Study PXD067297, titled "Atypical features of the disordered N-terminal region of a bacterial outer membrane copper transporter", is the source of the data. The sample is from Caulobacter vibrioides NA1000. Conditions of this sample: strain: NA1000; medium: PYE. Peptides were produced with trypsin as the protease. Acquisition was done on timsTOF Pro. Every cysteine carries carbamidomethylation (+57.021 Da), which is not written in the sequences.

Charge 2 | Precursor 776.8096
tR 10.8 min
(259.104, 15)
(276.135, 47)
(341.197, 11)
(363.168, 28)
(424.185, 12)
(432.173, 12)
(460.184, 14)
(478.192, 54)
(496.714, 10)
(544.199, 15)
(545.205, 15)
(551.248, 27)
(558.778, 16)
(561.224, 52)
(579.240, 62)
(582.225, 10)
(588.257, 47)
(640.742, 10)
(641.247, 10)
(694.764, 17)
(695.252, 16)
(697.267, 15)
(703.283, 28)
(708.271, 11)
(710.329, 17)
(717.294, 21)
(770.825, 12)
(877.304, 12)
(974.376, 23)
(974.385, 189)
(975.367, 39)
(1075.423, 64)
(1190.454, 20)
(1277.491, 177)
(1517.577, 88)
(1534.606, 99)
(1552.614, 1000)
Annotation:
y3 +HGK: 341.197
y5 +SC: 588.257
y6 +E: 717.294
y8 +PC: 974.385
y9 +T: 1075.423
y10 +D: 1190.454
y11 +S: 1277.491
y12++ +Q: 703.283
b2 +FQ: 276.135
b3 +S: 363.168
b4 +D: 478.192
b5 +T: 579.240
b2-NH3: 259.104
b4-H2O: 460.184
b5-H2O: 561.224
b12-H2O++: 694.764
b12-NH3++: 695.252
a5: 551.248
prec: 1552.614
internal-QSDT: 432.173
Putative IDs:
#1 FQSDTPCESCHGK, almost certain, 99%
Modifications: only the fixed ones; Monoisotopic mass: 1551.6082 Da; Precursor mass error: -2.3 ppm; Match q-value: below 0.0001; Protein: UvrABC system protein A (uvrA, A0A0H3CB72); Residues: 408-420; Species: Caulobacter vibrioides; Residues the ladder does not order: P6-C7, S9-C10, H11-K13